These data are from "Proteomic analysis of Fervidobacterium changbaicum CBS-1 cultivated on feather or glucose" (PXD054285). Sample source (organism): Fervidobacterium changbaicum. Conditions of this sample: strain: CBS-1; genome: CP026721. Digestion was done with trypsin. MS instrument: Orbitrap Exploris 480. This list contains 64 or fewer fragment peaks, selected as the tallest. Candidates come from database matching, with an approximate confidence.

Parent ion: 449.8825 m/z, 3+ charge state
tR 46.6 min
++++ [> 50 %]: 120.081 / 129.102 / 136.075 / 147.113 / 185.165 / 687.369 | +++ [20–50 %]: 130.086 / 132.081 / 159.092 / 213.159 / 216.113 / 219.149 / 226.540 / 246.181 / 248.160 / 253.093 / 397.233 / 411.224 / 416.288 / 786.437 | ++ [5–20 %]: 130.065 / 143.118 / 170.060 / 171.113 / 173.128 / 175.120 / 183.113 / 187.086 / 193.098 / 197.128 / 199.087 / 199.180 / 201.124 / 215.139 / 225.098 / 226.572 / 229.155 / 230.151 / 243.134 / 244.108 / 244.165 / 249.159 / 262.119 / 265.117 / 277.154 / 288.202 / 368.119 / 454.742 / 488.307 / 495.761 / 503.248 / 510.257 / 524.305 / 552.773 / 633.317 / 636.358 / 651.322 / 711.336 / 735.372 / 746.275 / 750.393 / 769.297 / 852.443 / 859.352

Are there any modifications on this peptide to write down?
No, none to report.

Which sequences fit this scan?
1. GWDHDTGYGLVK (very strong, 99%)

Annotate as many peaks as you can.
y1+ = 147.11; y2+ = 246.18; y4+ = 416.29; y8+ = 852.44; y10++ = 552.77; b2+ = 244.11; b7+ = 769.30; y1-H2O+ = 129.10; y1-NH3+ = 130.09; y2-NH3+ = 229.16; a2+ = 216.11; internal-DHD = 368.12; Imm-Y = 136.08; Imm-W = 159.09

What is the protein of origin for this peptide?
Peptidase S8 (CBS1_04230, A0ABX5QSD6), residues 451 to 462.

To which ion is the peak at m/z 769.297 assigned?
You are looking at b7+ at m/z 769.297, which corresponds to the first 7 residues (GWDHDTG), charge 1+.